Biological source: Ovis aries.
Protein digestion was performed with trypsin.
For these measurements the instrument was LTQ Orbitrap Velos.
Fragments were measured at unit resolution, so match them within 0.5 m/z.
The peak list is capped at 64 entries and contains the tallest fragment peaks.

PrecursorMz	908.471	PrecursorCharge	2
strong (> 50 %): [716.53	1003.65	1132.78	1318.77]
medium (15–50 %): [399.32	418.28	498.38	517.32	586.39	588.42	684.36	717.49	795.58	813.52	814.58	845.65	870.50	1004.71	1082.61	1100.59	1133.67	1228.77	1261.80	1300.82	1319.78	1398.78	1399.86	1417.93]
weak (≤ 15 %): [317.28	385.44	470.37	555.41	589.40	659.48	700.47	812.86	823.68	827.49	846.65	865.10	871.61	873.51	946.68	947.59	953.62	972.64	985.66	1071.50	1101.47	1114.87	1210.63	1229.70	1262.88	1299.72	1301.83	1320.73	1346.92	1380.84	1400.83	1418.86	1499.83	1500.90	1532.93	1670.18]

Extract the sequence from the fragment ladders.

The neutral mass calculated from the precursor m/z 908.471 and charge 2+ is 1814.927 Da.

Reading from the C-terminal end, the y series starts at water plus a proton (19.018):
y ion 317.28: +298.26 = an unresolved gap
y ion 418.28: +101.00 = T
y ion 517.32: +99.04 = V
y ion 588.42: +71.10 = A
y ion 659.48: +71.06 = A
y ion 716.53: +57.05 = G
y ion 845.65: +129.12 = E
y ion 946.68: +101.03 = T
y ion 1003.65: +56.97 = G
y ion 1132.78: +129.13 = E
y ion 1261.80: +129.02 = E
y ion 1318.77: +56.97 = G
y ion 1417.93: +99.16 = V
y ion 1532.93: +115.00 = D
The whole peptide (MH+) lies 283.00 above the last y ion, matching a gap (could be P + W, in either order)

b ions: N-terminus first, starting mass one proton (1.007):
b ion 399.32: +398.31 = an unresolved gap
b ion 498.38: +99.06 = V
b ion 555.41: +57.03 = G
b ion 684.36: +128.95 = E
b ion 813.52: +129.16 = E
b ion 870.50: +56.98 = G
b ion 1100.59: +230.09 = a gap (could be D + D, or E + T, or M + V, in either order)
b ion 1228.77: +128.18 = a gap (could be K/Q, or A + G, in either order)
b ion 1299.72: +70.95 = A
b ion 1398.78: +99.06 = V
b ion 1499.83: +101.05 = T
How far from the last b ion to MH+ minus water? 298.09 = an unresolved gap

What the steps support is [gap 283.00]DVGEEGTEGAAVT[gap 298.26]; they leave the rest open.

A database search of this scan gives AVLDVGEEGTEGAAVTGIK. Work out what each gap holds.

- AVL: calculated 283.190, observed 283.00
- GIK: calculated 298.200, observed 298.26
Whole peptide: calculated 1814.926 Da, measured 1814.927.

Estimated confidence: 0.99
Peak labels:
1003.65 → y11
1318.77 → y14
716.53 → y8
1132.78 → y12
1319.78 → y14 isotope
418.28 → y4
1004.71 → y11 isotope
588.42 → y6
813.52 → b8
845.65 → y9
717.49 → y8 isotope
1133.67 → y12 isotope
1300.82 → y14-H2O
498.38 → b5
1399.86 → y15-H2O
517.32 → y5
1398.78 → b15
684.36 → b7
1100.59 → b11
1082.61 → b11-H2O
1417.93 → y15
1228.77 → b13
1261.80 → y13
814.58 → b8 isotope
870.50 → b9
399.32 → b4
795.58 → b8-H2O
946.68 → y10
659.48 → y7
589.40 → y6 isotope
1299.72 → b14
470.37 → a5
1301.83 → y14-H2O isotope
823.68 → y17 2+
985.66 → y11-H2O
317.28 → y3
1229.70 → b13 isotope
1101.47 → b11 isotope
846.65 → y9 isotope
1380.84 → b15-H2O
871.61 → b9 isotope
1210.63 → b13-H2O
1532.93 → y16
1262.88 → y13 isotope
1418.86 → y15 isotope
827.49 → y9-H2O
1499.83 → b16
953.62 → b10-H2O
555.41 → b6